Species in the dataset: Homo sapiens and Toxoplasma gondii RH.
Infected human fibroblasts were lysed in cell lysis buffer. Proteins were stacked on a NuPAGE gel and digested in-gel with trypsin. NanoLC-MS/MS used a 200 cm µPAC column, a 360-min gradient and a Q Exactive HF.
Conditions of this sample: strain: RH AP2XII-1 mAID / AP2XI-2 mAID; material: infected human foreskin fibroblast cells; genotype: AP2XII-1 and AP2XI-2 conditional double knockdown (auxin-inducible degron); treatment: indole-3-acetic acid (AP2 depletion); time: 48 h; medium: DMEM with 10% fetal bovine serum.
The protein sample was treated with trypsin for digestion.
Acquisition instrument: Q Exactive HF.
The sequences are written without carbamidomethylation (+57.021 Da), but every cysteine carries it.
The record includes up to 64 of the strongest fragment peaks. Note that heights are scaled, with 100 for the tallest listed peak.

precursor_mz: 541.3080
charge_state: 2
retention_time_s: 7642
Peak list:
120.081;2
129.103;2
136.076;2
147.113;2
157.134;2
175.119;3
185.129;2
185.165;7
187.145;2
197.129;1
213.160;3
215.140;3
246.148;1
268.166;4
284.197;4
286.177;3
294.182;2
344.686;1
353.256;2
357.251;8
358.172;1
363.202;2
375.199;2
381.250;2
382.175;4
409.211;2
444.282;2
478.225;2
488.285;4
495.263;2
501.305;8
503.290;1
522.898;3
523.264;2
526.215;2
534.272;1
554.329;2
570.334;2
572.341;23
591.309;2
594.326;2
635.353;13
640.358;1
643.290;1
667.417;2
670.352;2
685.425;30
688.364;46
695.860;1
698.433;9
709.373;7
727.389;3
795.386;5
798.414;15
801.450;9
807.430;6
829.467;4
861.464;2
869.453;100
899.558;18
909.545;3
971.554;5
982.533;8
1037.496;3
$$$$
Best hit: VIAYFLAER
Match confidence: 99%
Lower-ranked matches: none found
Molecular formula: C52H80N12O13
Monoisotopic mass: 1080.5968 Da
Precursor error: +4.3 ppm
Explained intensity: 40%
Bonds covered: 7 of 8
Taxon: Toxoplasma gondii
Identified fragments: 120.081 -> imm(F), 136.076 -> imm(Y), 175.119 -> y1, 185.165 -> a2, 213.160 -> b2, 284.197 -> b3, 358.172 -> y3-NH3, 375.199 -> y3, 382.175 -> int. AYF, 488.285 -> y4, 495.263 -> int. IAYF, 594.326 -> b5, 635.353 -> y5, 798.414 -> y6, 869.453 -> y7, 982.533 -> y8